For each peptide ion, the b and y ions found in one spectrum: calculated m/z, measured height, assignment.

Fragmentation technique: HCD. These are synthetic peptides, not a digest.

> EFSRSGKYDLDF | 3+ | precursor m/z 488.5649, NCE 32
1070.490/2 "b9";
955.463/2 "b8";
792.400/5 "b7";
667.822/4 "y11(2+)";
649.804/8 "b11(2+)";
607.283/1 "b5";
594.288/9 "y10(2+)";
592.291/2 "b10(2+)";
550.772/1 "y9(2+)";
535.749/7 "b9(2+)";
520.251/2 "b4";
478.235/3 "b8(2+)";
281.113/19 "y2";
277.118/2 "b2";
166.086/100 "y1"

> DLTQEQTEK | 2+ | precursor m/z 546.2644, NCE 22
945.416/2 "b8";
863.411/77 "y7";
816.373/2 "b7";
762.363/36 "y6";
715.326/3 "b6";
634.304/30 "y5";
587.267/5 "b5";
505.262/12 "y4";
488.751/5 "y8(2+)";
458.225/4 "b4";
432.209/100 "y7(2+)";
381.685/4 "y6(2+)";
377.203/12 "y3";
330.166/24 "b3";
276.155/5 "y2";
229.118/62 "b2";
147.113/8 "y1"

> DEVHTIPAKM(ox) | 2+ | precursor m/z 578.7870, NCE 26
863.426/19 "b8";
695.336/50 "b6";
676.370/28 "y6";
582.252/37 "b5";
575.322/23 "y5";
481.204/27 "b4";
462.238/100 "y4";
407.218/28 "y7(2+)";
344.145/14 "b3";
294.148/27 "y2";
245.077/40 "b2";
166.053/83 "y1"

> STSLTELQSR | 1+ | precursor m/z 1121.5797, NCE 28
947.468/7 "b9";
933.500/11 "y8";
860.436/17 "b8";
846.468/4 "y7";
733.384/9 "y6";
732.377/25 "b7";
632.336/10 "y5";
619.293/26 "b6";
503.294/100 "y4";
490.251/12 "b5";
390.210/12 "y3";
389.203/4 "b4";
262.151/14 "y2";
175.119/54 "y1"

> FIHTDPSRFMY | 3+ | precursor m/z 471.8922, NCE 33
1101.548/4 "b9";
1016.451/6 "y8";
954.479/3 "b8";
915.403/2 "y7";
800.376/47 "y6";
711.346/2 "b6";
703.323/33 "y5";
616.798/3 "b10(2+)";
616.291/19 "y4";
614.293/34 "b5";
577.258/7 "y9(2+)";
551.277/35 "b9(2+)";
499.266/9 "b4";
477.743/70 "b8(2+)";
400.692/11 "y6(2+)";
398.219/48 "b3";
356.177/1 "b6(2+)";
313.122/4 "y2";
307.650/15 "b5(2+)";
261.160/6 "b2";
182.081/100 "y1"

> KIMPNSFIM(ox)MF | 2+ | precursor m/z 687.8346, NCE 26
1209.583/13 "b10";
1133.483/6 "y9";
1078.542/80 "b9";
1002.442/56 "y8";
931.507/51 "b8";
818.423/23 "b7";
791.347/2 "y6";
704.315/5 "y5";
671.354/9 "b6";
605.295/29 "b10(2+)";
584.323/7 "b5";
557.246/12 "y4";
539.775/100 "b9(2+)";
470.280/2 "b4";
466.257/14 "b8(2+)";
444.162/46 "y3";
409.715/4 "b7(2+)";
373.227/79 "b3";
297.127/87 "y2";
242.186/8 "b2";
166.086/31 "y1"

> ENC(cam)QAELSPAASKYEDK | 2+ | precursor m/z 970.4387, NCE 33
1549.695/1 "b14";
1536.754/2 "y14";
1408.695/21 "y13";
1337.658/23 "y12";
1208.616/41 "y11";
1095.532/76 "y10";
1008.500/100 "y9";
932.378/2 "b8";
911.447/10 "y8";
905.917/2 "y16(2+)";
848.896/11 "y15(2+)";
845.346/5 "b7";
840.410/24 "y7";
769.373/29 "y6";
732.262/8 "b6";
682.341/16 "y5";
603.219/19 "b5";
554.246/23 "y4";
548.269/2 "y10(2+)";
532.182/6 "b4";
504.753/2 "y9(2+)";
404.123/17 "b3";
391.182/9 "y3";
262.140/19 "y2";
244.093/9 "b2";
147.113/6 "y1"

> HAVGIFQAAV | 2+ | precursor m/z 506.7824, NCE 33
895.478/4 "b9";
824.441/18 "b8";
753.404/34 "b7";
625.346/51 "b6";
478.277/100 "b5";
412.724/9 "b8(2+)";
377.206/19 "b7(2+)";
365.193/8 "b4";
313.176/33 "b6(2+)";
308.172/5 "b3";
260.160/2 "y3";
209.103/9 "b2";
189.123/20 "y2";
118.086/14 "y1"

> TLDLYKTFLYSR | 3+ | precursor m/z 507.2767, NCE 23
786.414/3 "y6";
709.888/5 "y11(2+)";
685.367/2 "y5";
653.346/100 "y10(2+)";
595.832/8 "y9(2+)";
539.290/8 "y8(2+)";
538.298/4 "y4";
457.758/2 "y7(2+)";
425.214/5 "y3";
330.166/4 "b3";
215.139/15 "b2"

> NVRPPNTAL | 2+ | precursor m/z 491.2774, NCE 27
850.453/61 "b8";
779.416/100 "b7";
768.436/72 "y7";
678.368/66 "b6";
612.335/41 "y6";
425.730/22 "b8(2+)";
390.212/62 "b7(2+)";
370.220/54 "b3";
339.688/15 "b6(2+)";
304.187/6 "y3";
214.119/32 "b2";
203.139/34 "y2";
132.102/50 "y1"

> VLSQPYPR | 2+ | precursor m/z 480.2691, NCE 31
860.462/12 "y7";
747.378/100 "y6";
660.346/8 "y5";
532.288/88 "y4";
435.235/3 "y3";
300.192/3 "b3";
272.172/8 "y2";
266.648/6 "y4(2+)";
213.160/26 "b2";
175.119/2 "y1"